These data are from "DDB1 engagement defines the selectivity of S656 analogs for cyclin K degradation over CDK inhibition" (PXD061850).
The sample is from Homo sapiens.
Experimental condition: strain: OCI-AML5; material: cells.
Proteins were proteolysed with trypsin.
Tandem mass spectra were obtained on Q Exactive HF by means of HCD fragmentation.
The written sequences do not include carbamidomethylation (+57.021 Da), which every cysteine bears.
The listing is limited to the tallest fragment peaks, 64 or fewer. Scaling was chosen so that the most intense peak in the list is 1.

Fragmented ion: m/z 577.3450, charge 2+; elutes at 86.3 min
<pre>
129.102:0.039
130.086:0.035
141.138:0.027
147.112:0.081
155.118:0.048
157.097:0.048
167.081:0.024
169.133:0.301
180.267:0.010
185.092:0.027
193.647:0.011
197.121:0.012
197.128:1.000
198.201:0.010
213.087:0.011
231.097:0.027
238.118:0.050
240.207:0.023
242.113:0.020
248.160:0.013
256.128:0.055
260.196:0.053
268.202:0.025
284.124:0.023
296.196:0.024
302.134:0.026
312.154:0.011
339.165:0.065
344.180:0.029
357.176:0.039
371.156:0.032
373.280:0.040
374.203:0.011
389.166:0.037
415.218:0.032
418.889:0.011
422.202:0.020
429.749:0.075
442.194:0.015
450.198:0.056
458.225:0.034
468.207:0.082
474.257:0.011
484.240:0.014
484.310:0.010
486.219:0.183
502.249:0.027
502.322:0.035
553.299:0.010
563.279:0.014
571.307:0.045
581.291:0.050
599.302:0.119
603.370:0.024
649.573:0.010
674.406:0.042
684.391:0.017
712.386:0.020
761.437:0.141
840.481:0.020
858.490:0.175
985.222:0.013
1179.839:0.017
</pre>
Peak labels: 147.112 = y1+; 260.196 = y2+; 373.280 = y3+; 502.322 = y4+; 603.370 = y5+; 674.406 = y6+; 761.437 = y7+; 858.490 = y8+; 429.749 = y8++; 197.128 = b2+; 296.196 = b3+; 129.102 = y1-H2O+; 130.086 = y1-NH3+; 484.310 = y4-H2O+; 840.481 = y8-H2O+; 169.133 = a2+; 268.202 = a3+; 157.097 = int. GV; 167.081 = int. PS-H2O; 185.092 = int. PS; 213.087 = int. TE-H2O; 231.097 = int. TE; 238.118 = int. PSA-H2O; 256.128 = int. PSA; 284.124 = int. ATE-H2O; 302.134 = int. ATE; 344.180 = int. TEI; 357.176 = int. PSAT; 389.166 = int. SATE; 415.218 = int. ATEI; 486.219 = int. PSATE; 599.302 = int. PSATEI
Suggested sequence: (+26.02)-IGVPSATEIIK [0.85]
Monoisotopic mass: 1152.6754 Da
Precursor error: +0.0 ppm
Bond coverage: 9 of 10
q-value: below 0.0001
Stretches of unproven order: I1-G2